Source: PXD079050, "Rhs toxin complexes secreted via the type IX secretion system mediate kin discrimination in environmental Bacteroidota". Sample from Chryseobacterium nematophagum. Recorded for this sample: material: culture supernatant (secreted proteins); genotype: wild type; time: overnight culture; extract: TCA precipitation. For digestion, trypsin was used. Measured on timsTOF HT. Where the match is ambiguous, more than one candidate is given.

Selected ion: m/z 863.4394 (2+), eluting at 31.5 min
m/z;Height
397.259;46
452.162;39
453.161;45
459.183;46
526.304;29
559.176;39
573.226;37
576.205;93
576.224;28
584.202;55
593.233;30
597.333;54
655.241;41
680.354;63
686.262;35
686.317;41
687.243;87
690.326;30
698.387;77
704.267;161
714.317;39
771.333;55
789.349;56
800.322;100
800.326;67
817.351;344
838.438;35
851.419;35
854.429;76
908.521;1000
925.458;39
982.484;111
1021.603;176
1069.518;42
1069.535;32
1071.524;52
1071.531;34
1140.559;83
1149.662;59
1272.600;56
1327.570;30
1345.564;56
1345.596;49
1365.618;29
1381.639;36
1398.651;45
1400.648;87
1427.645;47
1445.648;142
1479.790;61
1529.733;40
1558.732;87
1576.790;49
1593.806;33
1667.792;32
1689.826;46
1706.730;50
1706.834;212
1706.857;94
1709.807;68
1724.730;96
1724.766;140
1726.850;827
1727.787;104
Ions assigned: 397.259 is y3; 526.304 is y4; 597.333 is y5; 698.387 is y6; 908.521 is y8; 1021.603 is y9; 1149.662 is y10; 1479.790 is y13; 1593.806 is y14; 576.205 is b5; 704.267 is b6; 817.351 is b7; 1576.790 is y14-NH3; 559.176 is b5-NH3; 686.262 is b6-H2O; 687.243 is b6-NH3; 800.322 is b7-NH3; 854.429 is p-NH3^2; 459.183 is internal SDQQ
Assignment: MNSDQQIPLTAQ[Deamidated]HLK selected as M+1
Est. probability: 90%
Other candidates: nothing close
PTMs: deamidation on Q12; Formula: C73H121N21O25S; Explained intensity: 43%; Bonds covered: 9 of 14; Residues the ladder does not order: S3-Q5, P8-L9, H13-K15